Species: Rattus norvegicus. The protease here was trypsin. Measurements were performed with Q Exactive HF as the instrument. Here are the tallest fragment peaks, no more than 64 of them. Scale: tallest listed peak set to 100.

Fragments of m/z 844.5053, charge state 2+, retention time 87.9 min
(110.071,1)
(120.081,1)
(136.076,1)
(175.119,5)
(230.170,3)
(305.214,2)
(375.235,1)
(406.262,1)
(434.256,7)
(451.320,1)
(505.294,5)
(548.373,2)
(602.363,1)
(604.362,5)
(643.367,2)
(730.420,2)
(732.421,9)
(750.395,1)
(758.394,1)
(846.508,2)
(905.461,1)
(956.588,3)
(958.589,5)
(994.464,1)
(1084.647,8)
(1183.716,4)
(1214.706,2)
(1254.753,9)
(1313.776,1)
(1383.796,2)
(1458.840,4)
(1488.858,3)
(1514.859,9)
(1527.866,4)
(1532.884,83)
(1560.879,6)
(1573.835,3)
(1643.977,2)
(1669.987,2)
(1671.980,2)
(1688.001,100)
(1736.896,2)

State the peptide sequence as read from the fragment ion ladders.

The precursor's neutral mass is 1686.996 Da, given m/z 844.5053 and charge 2+.

y ions in order from the C-terminus, measured from water plus a proton (19.018):
y1 175.119: +156.101 = R
y3 375.235: +200.116 = a mass that would fit L/I + S, or T + V
y5 602.363: +227.128 = a mass that would fit A + R, or L/I + N, or Q + V
y6 730.420: +128.057 = Q
y8 956.588: +226.168 = possibly L/I + L/I
y9 1084.647: +128.059 = Q
y10 1183.716: +99.069 = V
y11 1254.753: +71.037 = A
Taking the last y ion from MH+ leaves 433.25 = possibly E, after taking off the terminal +304.21

From the N-terminus, the b series, with one proton (1.007) as its origin:
b1 434.256: +433.249 = possibly E, after taking off the terminal +304.21
b2 505.294: +71.038 = A
b3 604.362: +99.068 = V
b4 732.421: +128.059 = Q
b6 958.589: +226.168 = possibly L/I + L/I
b8 1214.706: +256.117 = possibly Q + Q
b9 1313.776: +99.070 = V
Mass difference, last b ion to MH+ minus H2O: 356.22 = an unassigned stretch

b 1214.706 plus y 602.363 differs from the neutral mass plus two protons by 128.06 = Q

Partial sequence: [gap 433.249]AVQ[gap 226.168]QQV[gap 200.116]R.

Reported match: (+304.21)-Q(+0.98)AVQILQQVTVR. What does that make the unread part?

- (+304.21)-Q(+0.98): calculated 433.250, observed 433.249
- IL: calculated 226.168, observed 226.168
- TV: calculated 200.116, observed 200.116
The whole peptide comes to 1686.995 Da, against 1686.996 measured.

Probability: 99%
Fragment matches:
- y1, 175.119
- whole tag, 305.214
- y3, 375.235
- a1, 406.262
- b1, 434.256
- b2, 505.294
- y5, 602.363
- b3, 604.362
- y6, 730.420
- b4, 732.421
- y8, 956.588
- b6, 958.589
- y9, 1084.647
- y10, 1183.716
- b8, 1214.706
- y11, 1254.753
- b9, 1313.776
- precursor, 1688.001